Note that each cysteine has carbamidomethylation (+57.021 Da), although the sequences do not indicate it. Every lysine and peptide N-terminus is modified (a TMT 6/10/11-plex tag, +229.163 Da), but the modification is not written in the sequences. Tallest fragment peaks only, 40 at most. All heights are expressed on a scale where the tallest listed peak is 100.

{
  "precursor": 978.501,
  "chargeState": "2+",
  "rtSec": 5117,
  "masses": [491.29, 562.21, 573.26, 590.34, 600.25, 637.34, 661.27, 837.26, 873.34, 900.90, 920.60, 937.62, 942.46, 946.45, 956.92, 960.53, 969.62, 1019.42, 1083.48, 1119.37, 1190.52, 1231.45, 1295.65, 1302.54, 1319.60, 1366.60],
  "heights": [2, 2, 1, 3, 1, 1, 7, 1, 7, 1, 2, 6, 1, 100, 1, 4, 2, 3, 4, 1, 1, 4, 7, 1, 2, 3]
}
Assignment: TCVAPDVFAENM[+15.9949]K (99%)
Mods: oxidation on M12
Chemical formula: C79[13C]8H140N18[15N]2O26S2
Cleavages seen: 7 of 12
From protein: Hydroxymethylglutaryl-CoA synthase, cytoplasmic (Hmgcs1, Q8JZK9)
Protein positions: 416-428
Observed mass: 1954.987 Da
Order not shown by the fragments: T1-C2, P5-D6, V7-F8, N11-K13
Ion assignments:
491.29	b2
562.21	a3
590.34	b3
637.34	y3
661.27	b4
837.26	y5
873.34	b6
1083.48	y7
1190.52	b9
1295.65	y9
1319.60	b10
1366.60	y10

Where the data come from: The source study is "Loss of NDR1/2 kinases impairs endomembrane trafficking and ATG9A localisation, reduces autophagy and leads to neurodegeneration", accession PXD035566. Derived from Mus musculus. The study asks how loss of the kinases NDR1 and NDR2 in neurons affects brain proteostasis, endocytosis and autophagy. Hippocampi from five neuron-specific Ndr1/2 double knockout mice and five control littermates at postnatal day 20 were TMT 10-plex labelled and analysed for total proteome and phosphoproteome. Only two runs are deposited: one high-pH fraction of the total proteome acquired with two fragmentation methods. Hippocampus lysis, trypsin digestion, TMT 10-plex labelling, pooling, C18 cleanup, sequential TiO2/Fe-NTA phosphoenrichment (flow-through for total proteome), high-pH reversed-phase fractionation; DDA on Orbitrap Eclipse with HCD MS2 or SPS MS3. Recorded for this sample: strain: C57BL/6J background; material: hippocampus; time: postnatal day 20; extract: total proteome (phospho-enrichment flow-through), high-pH reversed-phase fraction; tmt mix: 5 control and 5 Ndr1/2 double knockout hippocampi; fraction: high-pH fraction 4. The protease here was trypsin. Recorded with CID fragmentation (instrument: Orbitrap Eclipse). Fragment m/z values are accurate only to about 0.5.